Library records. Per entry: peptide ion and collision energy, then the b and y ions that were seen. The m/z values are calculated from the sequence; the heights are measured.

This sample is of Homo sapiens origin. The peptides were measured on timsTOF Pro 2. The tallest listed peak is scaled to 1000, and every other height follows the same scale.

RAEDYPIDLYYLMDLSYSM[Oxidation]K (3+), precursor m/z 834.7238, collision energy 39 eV
381.180,548 [y3];
480.725,709 [b8^2];
537.267,700 [b9^2];
544.244,638 [y4];
631.276,514 [y5];
732.331,209 [b6];
744.360,586 [y6];
756.872,647 [b12^2];
859.387,505 [y7];
960.442,1000 [b8];
990.427,457 [y8];
1073.492,286 [y17^2];
1073.526,238 [b9];
1178.529,462 [b19^2];
1236.589,543 [b10];
1266.574,510 [y10];
1429.638,276 [y11]

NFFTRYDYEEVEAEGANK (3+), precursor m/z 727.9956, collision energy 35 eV
262.119,918 [b2];
589.294,475 [y6];
718.337,1000 [y7];
817.405,749 [y8];
887.400,601 [y15^2];
944.426,558 [b7];
946.448,251 [y9];
960.934,361 [y16^2];
961.416,639 [b16^2];
1107.489,475 [b8];
1236.532,164 [b9]

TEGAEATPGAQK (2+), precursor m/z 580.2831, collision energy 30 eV
359.156,475 [b4];
488.199,703 [b5];
500.283,867 [y5];
559.236,917 [b6];
601.330,1000 [y6];
660.284,709 [b7];
672.367,570 [y7];
757.336,374 [b8];
801.410,411 [y8];
872.447,513 [y9];
929.469,399 [y10]

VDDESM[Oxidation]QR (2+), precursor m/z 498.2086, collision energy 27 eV
330.130,889 [b3];
450.213,507 [y3];
537.245,660 [y4];
666.288,715 [y5];
781.315,1000 [y6];
896.341,153 [y7]

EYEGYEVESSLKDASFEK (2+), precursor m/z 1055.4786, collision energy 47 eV
696.320,940 [y6];
824.415,644 [y7];
870.352,1000 [b7];
1024.531,535 [y9];
1111.563,456 [y10]

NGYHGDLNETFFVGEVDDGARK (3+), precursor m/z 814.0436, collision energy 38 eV
335.135,566 [b3];
380.701,833 [y7^2];
431.272,517 [y4];
472.194,483 [b4];
473.733,1000 [y9^2];
500.710,803 [b9^2];
523.267,641 [y10^2];
546.299,729 [y5];
551.233,714 [b10^2];
624.768,438 [b11^2];
661.326,675 [y6];
670.336,828 [y12^2];
698.302,689 [b12^2];
757.326,557 [b7];
760.395,434 [y7];
776.347,527 [b14^2];
785.381,606 [y14^2];
871.369,512 [b8];
889.437,404 [y8];
890.402,630 [b16^2];
946.459,596 [y9];
956.458,453 [y17^2];
984.969,749 [y18^2];
1000.412,276 [b9];
1045.527,463 [y10];
1053.498,793 [y19^2];
1101.460,488 [b10];
1135.030,759 [y20^2];
1192.596,246 [y11];
1248.528,458 [b11];
1395.596,320 [b12];
1551.686,261 [b14]

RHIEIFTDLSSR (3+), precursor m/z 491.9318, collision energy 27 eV
268.651,508 [b4^2];
294.167,688 [b2];
325.193,456 [b5^2];
349.183,367 [y3];
407.251,309 [b3];
462.267,552 [y4];
536.294,1000 [b4];
577.294,365 [y5];
649.378,472 [b5];
678.342,552 [y6];
796.446,334 [b6];
825.410,28 [y7];
938.494,177 [y8];
1012.521,180 [b8]

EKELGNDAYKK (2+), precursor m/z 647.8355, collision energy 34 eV
387.187,1000 [b3];
671.336,651 [b6];
786.363,796 [b7];
795.400,875 [y7];
857.400,651 [b8];
908.484,704 [y8];
1037.526,835 [y9];
1148.558,585 [b10]

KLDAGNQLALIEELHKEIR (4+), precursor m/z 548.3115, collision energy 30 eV
288.203,624 [y2];
300.161,399 [b6^2];
357.213,411 [b3];
364.190,741 [b7^2];
398.245,707 [y6^2];
417.246,570 [y3];
428.250,129 [b4];
462.767,555 [y7^2];
485.272,259 [b5];
527.288,452 [y8^2];
545.341,163 [y4];
583.830,677 [y9^2];
599.315,396 [b6];
640.372,513 [y10^2];
675.891,1000 [y11^2];
682.399,471 [y5];
727.373,696 [b7];
732.433,551 [y12^2];
795.484,403 [y6];
796.462,251 [y13^2];
823.449,456 [b15^2];
840.457,411 [b8];
911.495,483 [b9];
924.526,182 [y7];
1024.579,259 [b10];
1053.569,289 [y8];
1166.653,274 [y9]

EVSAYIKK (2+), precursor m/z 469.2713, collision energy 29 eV
275.208,237 [y2];
316.150,241 [b3];
387.187,347 [b4];
388.292,228 [y3];
551.355,720 [y4];
622.392,352 [y5];
709.424,1000 [y6];
791.430,182 [b7];
808.493,441 [y7]

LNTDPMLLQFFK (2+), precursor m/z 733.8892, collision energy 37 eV
444.209,528 [b4];
569.308,607 [y4];
672.302,444 [b6];
682.392,163 [y5];
785.386,702 [b7];
795.476,472 [y6];
926.517,551 [y7];
1023.570,972 [y8];
1138.597,141 [y9];
1239.644,1000 [y10];
1353.687,584 [y11]